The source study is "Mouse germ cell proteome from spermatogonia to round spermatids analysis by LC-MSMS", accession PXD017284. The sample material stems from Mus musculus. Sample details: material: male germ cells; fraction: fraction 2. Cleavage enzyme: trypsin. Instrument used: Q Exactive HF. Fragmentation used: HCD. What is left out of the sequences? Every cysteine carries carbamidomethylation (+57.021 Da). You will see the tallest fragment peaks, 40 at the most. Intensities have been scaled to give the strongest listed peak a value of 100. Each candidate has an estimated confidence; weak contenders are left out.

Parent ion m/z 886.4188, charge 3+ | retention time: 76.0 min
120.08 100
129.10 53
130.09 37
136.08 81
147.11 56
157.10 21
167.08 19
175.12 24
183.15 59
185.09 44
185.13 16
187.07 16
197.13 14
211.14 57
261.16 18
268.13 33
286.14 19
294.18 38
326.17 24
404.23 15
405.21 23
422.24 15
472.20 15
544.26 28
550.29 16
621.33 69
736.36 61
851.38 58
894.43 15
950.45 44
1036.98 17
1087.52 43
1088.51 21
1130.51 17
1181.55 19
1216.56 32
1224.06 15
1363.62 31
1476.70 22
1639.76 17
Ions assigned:
- 120.08: imm. F
- 136.08: imm. Y
- 621.33: y5
- 736.36: y6
- 183.15: a2
- 851.38: y7
- 211.14: b2
- 147.11: y1
- 129.10: y1-H2O
- 950.45: y8
- 185.09: PS internal
- 1087.52: y9
- 294.18: y2
- 130.09: y1-NH3
- 268.13: PST-H2O internal
- 1216.56: y10
- 1363.62: y11
- 544.26: y9++
- 405.21: y3-NH3
- 1476.70: y12
- 157.10: PS-CO internal
- 167.08: PS-H2O internal
- 286.14: PST internal
- 1181.55: b11
- 1639.76: y13
- 1036.98: y17++
- 550.29: y4
- 187.07: GE internal
- 422.24: y3
- 472.20: PSTGE internal
- 1224.06: y21++
- 404.23: y3-H2O
Best candidate: LPSTGEGTQFYLFEHVDN[+0.9840]AQQFK [0.99]
Molecular formula: C121H173N29O39
Calculated monoisotopic mass: 2656.2445 Da
Precursor error: -3.8 ppm
Matched intensity: 89%
Cleavages seen: 15 of 22
Taxon: Mus musculus
Precursor neutral mass: 2656.235 Da